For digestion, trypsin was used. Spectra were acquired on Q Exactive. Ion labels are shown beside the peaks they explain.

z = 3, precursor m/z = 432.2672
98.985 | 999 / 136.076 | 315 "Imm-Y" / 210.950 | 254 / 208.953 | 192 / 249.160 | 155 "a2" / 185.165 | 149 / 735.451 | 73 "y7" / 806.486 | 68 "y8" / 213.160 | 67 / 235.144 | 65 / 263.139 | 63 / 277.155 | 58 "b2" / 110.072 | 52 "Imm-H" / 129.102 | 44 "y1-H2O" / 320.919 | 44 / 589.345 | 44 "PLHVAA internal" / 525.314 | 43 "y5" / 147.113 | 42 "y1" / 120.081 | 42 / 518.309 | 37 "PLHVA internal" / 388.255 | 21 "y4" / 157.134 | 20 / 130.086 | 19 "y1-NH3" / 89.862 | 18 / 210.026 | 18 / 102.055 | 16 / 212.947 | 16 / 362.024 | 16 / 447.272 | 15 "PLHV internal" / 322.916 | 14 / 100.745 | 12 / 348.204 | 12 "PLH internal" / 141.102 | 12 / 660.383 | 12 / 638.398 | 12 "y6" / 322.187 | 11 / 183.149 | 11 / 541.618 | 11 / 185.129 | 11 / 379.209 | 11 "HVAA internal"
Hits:
* IYVIAPLHVAAK - 99%
Monoisotopic mass: 1293.7809 Da
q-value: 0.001